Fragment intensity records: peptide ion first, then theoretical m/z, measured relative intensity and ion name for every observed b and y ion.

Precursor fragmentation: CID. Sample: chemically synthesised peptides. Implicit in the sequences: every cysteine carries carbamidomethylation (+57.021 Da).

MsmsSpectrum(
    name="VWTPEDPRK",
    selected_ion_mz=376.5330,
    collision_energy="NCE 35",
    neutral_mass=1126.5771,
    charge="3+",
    msms=[(200.637, 40, "y3^2"), (258.150, 26, "y4^2"), (286.155, 24, "b2"), (371.198, 2, "y6^2"), (387.203, 2, "b3"), (400.267, 11, "y3"), (421.722, 100, "y7^2"), (491.243, 8, "b8^2"), (514.762, 28, "y8^2"), (515.294, 24, "y4"), (613.298, 3, "b5"), (728.325, 3, "b6"), (741.389, 3, "y6")]
)

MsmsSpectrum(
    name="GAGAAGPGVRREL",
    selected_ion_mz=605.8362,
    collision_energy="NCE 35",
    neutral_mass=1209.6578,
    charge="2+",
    msms=[(257.124, 15, "b4"), (328.162, 8, "b5"), (385.183, 8, "b6"), (413.748, 8, "y7^2"), (417.246, 15, "y3"), (442.259, 15, "y8^2"), (475.768, 46, "b11^2"), (477.778, 15, "y9^2"), (513.296, 8, "y10^2"), (540.289, 100, "b12^2"), (541.807, 23, "y11^2"), (573.347, 8, "y4"), (794.427, 15, "b10")]
)

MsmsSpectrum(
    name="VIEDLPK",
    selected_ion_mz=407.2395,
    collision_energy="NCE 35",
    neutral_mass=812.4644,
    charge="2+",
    msms=[(147.113, 1, "y1"), (213.160, 24, "b2"), (244.166, 3, "y2"), (342.202, 2, "b3"), (357.250, 4, "y3"), (457.229, 2, "b4"), (472.277, 5, "y4"), (570.313, 1, "b5"), (601.319, 100, "y5"), (714.403, 9, "y6")]
)

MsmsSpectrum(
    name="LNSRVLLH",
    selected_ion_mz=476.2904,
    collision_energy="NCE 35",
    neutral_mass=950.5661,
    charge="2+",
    msms=[(156.077, 43, "y1"), (228.134, 8, "b2"), (269.161, 12, "y2"), (342.214, 3, "b6^2"), (362.727, 4, "y6^2"), (382.245, 5, "y3"), (398.756, 1, "b7^2"), (419.748, 10, "y7^2"), (471.267, 2, "b4"), (570.336, 5, "b5"), (637.414, 4, "y5"), (683.420, 22, "b6"), (724.446, 26, "y6"), (796.504, 100, "b7"), (838.489, 2, "y7")]
)

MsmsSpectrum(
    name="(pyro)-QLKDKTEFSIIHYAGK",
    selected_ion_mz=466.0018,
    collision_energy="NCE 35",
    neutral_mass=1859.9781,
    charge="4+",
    msms=[(147.113, 8, "y1"), (192.436, 2, "y5^3"), (199.452, 6, "b5^3"), (204.134, 8, "y2"), (219.621, 4, "y4^2"), (225.123, 4, "b2"), (230.131, 3, "y6^3"), (233.134, 4, "b6^3"), (234.626, 3, "b4^2"), (267.825, 2, "y7^3"), (275.171, 15, "y3"), (276.148, 4, "b7^3"), (288.150, 40, "y5^2"), (325.171, 4, "b8^3"), (344.692, 15, "y6^2"), (345.859, 4, "y9^3"), (349.198, 9, "b6^2"), (353.218, 27, "b3"), (354.182, 5, "b9^3"), (391.877, 3, "b10^3"), (401.235, 6, "y7^2"), (413.719, 18, "b7^2"), (422.556, 15, "y11^3"), (429.571, 10, "b11^3"), (438.235, 100, "y4"), (444.751, 27, "y8^2"), (475.258, 16, "b12^3"), (487.253, 5, "b8^2"), (503.596, 13, "y13^3"), (518.285, 65, "y9^2"), (529.612, 20, "b13^3"), (530.769, 17, "b9^2"), (546.295, 10, "y14^3"), (553.291, 22, "b14^3"), (572.298, 53, "b15^3"), (575.294, 56, "y5"), (582.806, 39, "y10^2"), (583.989, 13, "y15^3"), (587.311, 37, "b10^2"), (596.340, 64, "b5"), (633.330, 11, "y11^2"), (643.853, 14, "b11^2"), (688.378, 25, "y6"), (697.388, 9, "b6"), (712.383, 32, "b12^2"), (793.914, 3, "b13^2"), (801.462, 1, "y7"), (818.938, 3, "y14^2"), (826.430, 6, "b7"), (829.433, 2, "b14^2"), (888.494, 5, "y8"), (973.499, 2, "b8"), (1035.562, 3, "y9"), (1060.531, 2, "b9")]
)

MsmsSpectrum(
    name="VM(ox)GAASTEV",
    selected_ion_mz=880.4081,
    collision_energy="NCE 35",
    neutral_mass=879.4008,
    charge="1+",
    msms=[(304.133, 4, "b3"), (348.177, 1, "y3"), (375.170, 12, "b4"), (446.207, 56, "b5"), (506.246, 14, "y5"), (533.239, 21, "b6"), (577.283, 3, "y6"), (634.304, 79, "y7"), (763.329, 100, "b8"), (781.340, 14, "y8")]
)

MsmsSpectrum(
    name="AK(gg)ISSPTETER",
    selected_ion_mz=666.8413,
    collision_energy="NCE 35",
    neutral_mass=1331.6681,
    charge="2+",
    msms=[(304.162, 1, "y2"), (314.182, 22, "b2"), (366.680, 1, "y6^2"), (405.209, 6, "y3"), (410.196, 4, "y7^2"), (427.266, 46, "b3"), (453.712, 3, "y8^2"), (514.298, 14, "b4"), (515.264, 2, "b9^2"), (534.252, 2, "y4"), (601.330, 22, "b5"), (631.323, 8, "y10^2"), (635.299, 2, "y5"), (732.352, 44, "y6"), (799.431, 1, "b7"), (819.384, 31, "y7"), (906.416, 100, "y8"), (928.473, 4, "b8"), (1019.500, 82, "y9"), (1029.521, 2, "b9"), (1158.564, 3, "b10")]
)

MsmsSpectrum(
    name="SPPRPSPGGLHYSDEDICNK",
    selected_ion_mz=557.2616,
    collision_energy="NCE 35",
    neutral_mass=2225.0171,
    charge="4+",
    msms=[(185.092, 2, "b2"), (421.186, 2, "y3"), (526.583, 2, "b15^3"), (534.270, 2, "y4"), (535.299, 11, "b5"), (542.288, 2, "b11^2"), (649.297, 2, "y5"), (681.318, 100, "y18^3"), (713.669, 3, "y19^3"), (754.328, 2, "y13^2"), (789.371, 1, "b15^2"), (802.854, 1, "y14^2"), (846.884, 4, "b16^2")]
)

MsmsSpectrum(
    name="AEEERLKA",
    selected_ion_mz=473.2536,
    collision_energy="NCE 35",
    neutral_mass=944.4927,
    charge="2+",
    msms=[(201.087, 46, "b2"), (218.150, 10, "y2"), (308.140, 2, "b5^2"), (330.130, 12, "b3"), (331.234, 8, "y3"), (364.682, 2, "b6^2"), (373.214, 62, "y6^2"), (428.730, 100, "b7^2"), (437.735, 93, "y7^2"), (459.172, 34, "b4"), (487.335, 21, "y4"), (615.273, 15, "b5"), (616.378, 34, "y5"), (728.357, 39, "b6"), (745.420, 49, "y6"), (856.452, 3, "b7"), (874.463, 1, "y7")]
)

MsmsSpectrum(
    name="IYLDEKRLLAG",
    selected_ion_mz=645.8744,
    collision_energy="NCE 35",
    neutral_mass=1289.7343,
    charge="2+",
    msms=[(260.160, 2, "y3"), (277.155, 31, "b2"), (373.245, 2, "y4"), (381.705, 2, "b6^2"), (390.239, 5, "b3"), (393.745, 14, "y7^2"), (451.259, 13, "y8^2"), (459.756, 4, "b7^2"), (505.266, 9, "b4"), (507.801, 100, "y9^2"), (516.298, 13, "b8^2"), (529.346, 20, "y5"), (572.840, 39, "b9^2"), (589.332, 50, "y10^2"), (608.358, 64, "b10^2"), (634.308, 5, "b5"), (657.441, 26, "y6"), (762.403, 3, "b6"), (786.483, 37, "y7"), (901.510, 51, "y8"), (918.504, 10, "b7"), (1014.594, 57, "y9"), (1031.588, 14, "b8"), (1144.672, 3, "b9"), (1177.658, 3, "y10")]
)

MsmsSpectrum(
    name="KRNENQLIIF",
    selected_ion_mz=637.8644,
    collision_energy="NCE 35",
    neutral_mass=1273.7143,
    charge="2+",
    msms=[(279.170, 7, "y2"), (285.203, 1, "b2"), (385.699, 2, "b6^2"), (442.241, 21, "b7^2"), (498.783, 100, "b8^2"), (528.289, 3, "b4"), (555.325, 80, "b9^2"), (770.390, 4, "b6"), (883.474, 9, "b7"), (996.559, 19, "b8")]
)